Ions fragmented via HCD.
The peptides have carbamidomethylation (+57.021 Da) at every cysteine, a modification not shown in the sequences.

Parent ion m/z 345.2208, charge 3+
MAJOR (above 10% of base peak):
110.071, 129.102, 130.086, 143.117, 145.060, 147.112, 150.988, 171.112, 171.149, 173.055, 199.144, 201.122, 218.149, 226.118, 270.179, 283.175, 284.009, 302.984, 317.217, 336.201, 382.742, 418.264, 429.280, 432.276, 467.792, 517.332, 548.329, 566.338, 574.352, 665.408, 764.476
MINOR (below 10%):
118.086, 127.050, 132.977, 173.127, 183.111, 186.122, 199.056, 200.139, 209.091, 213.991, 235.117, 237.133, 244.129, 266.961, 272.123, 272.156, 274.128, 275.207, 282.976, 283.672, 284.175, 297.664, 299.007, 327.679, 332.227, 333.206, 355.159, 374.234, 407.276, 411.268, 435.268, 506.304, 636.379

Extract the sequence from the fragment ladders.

The precursor ion at m/z 345.2208 carries charge 3+, so its neutral mass is 1032.641 Da.

The y-ion series, read from the C-terminus, with a start of 19.018 (water plus a proton):
y1 147.112: +128.094 = K
y2 275.207: +128.095 = K
y3 332.227: +57.020 = G
y4 429.280: +97.053 = P
y5 566.338: +137.058 = H
y6 665.408: +99.070 = V
y7 764.476: +99.068 = V
Spacing between the final y ion and MH+: 269.17 = a gap, perhaps L/I + R

b ladder from the N-terminus, baseline proton = 1.007:
b2 171.112: +170.105 = a gap, perhaps A + V, or G + L/I
b3 270.179: +99.067 = V

What the steps support is (170.105 Da)VVVHPGKK; they leave the rest open.

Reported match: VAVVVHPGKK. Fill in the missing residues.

- VA: calculated 170.106, observed 170.105
Calculated mass 1032.644 Da; observed 1032.641 Da.

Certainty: confident, 99%
Ions assigned: y(1) = 147.112, y(2) = 275.207, y(3) = 332.227, y(4) = 429.280, y(5) = 566.338, y(5)++ = 283.672, y(6) = 665.408, y(6)++ = 333.206, y(7) = 764.476, y(7)++ = 382.742, y(8)++ = 432.276, y(9)++ = 467.792, b(2) = 171.112, b(3) = 270.179, y(1)-H2O = 129.102, y(1)-NH3 = 130.086, y(4)-H2O = 411.268, b(9)-H2O++ = 435.268, a(2) = 143.117, int. PGK = 283.175, int. VVH = 336.201, imm. H = 110.071
Probably co-isolated: DGVTVAK, charge 2, m/z 345.19; its peaks: b(2) = 173.055, y(2) = 218.149, b(3) = 272.123, y(3) = 317.217, y(4) = 418.264, y(5) = 517.332, y(6) = 574.352